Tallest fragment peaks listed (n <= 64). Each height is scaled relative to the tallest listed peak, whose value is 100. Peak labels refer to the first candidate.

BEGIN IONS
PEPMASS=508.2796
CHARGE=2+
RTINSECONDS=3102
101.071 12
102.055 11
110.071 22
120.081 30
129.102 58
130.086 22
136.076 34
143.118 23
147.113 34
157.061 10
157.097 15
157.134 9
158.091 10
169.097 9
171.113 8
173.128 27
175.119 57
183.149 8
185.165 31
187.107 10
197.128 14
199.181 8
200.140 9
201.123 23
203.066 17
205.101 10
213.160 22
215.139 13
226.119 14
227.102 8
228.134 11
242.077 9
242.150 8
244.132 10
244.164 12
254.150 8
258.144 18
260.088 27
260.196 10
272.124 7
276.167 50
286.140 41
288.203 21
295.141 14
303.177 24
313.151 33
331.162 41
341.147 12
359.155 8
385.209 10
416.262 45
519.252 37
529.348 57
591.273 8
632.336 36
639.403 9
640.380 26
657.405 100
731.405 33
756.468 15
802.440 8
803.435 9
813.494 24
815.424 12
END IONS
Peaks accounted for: 175.119 y1 +R, 303.177 y2 +Q, 416.262 y3 +L, 529.348 y4 +L, 657.405 y5 +Q, 756.468 y6 +V, 813.494 y7 +G, 203.066 b2 +SN[+0.9840], 260.088 b3 +G, 359.155 b4 +V, 158.091 y1-NH3, 640.380 y5-NH3, 242.077 b3-H2O, 341.147 b4-H2O, 331.162 a4, 272.124 int(N[+0.9840]GV), 101.071 immonium Q
Hits: {"SN[+0.9840]GVQLLQR": "98%"}
Modified residues: deamidation on N2 | Chemical formula: C42H74N14O15 | Calculated mass: 1014.5458 Da | Error: -1.1 ppm | Share of listed intensity explained: 36% | Bond coverage: 7 of 8 | Order not shown by the fragments: S1-N2

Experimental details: The study's record names Homo sapiens and Mus musculus. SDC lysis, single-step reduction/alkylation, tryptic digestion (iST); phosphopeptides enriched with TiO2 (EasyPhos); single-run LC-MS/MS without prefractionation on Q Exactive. Proteins were subjected to digestion with trypsin. Instrument: Q Exactive (fragmentation by HCD).